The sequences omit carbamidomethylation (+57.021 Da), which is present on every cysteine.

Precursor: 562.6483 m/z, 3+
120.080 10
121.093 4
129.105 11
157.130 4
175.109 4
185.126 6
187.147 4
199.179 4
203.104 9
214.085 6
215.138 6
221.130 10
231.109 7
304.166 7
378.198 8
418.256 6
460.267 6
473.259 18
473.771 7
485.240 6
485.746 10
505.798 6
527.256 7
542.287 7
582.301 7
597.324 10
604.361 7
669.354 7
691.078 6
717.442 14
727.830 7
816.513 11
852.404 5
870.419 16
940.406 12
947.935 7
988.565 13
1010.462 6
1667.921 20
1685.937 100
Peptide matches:
1. RFVGHTGDVLSVSIAK [probable]
Mods: none
Theoretical neutral mass: 1684.9261 Da
Bonds covered: 8 of 15
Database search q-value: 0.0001
Measured neutral mass: 1684.923 Da
Stretches of unproven order: R1-G4, S11-V12, S13-K16
What each peak is:
120.080 10 immonium F
121.093 4 n/a
129.105 11 n/a
157.130 4 n/a
175.109 4 n/a
185.126 6 n/a
187.147 4 n/a
199.179 4 n/a
203.104 9 n/a
214.085 6 n/a
215.138 6 n/a
221.130 10 n/a
231.109 7 n/a
304.166 7 FVG internal
378.198 8 b7^2+
418.256 6 y4
460.267 6 b4
473.259 18 n/a
473.771 7 n/a
485.240 6 b9^2+
485.746 10 n/a
505.798 6 n/a
527.256 7 n/a
542.287 7 n/a
582.301 7 n/a
597.324 10 b5
604.361 7 y6
669.354 7 b13-18^2+
691.078 6 n/a
717.442 14 y7
727.830 7 n/a
816.513 11 y8
852.404 5 b8-18
870.419 16 b8
940.406 12 n/a
947.935 7 n/a
988.565 13 y10
1010.462 6 n/a
1667.921 20 n/a
1685.937 100 n/a

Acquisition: The peptides result from digestion with trypsin. Instrument = TripleTOF 6600+.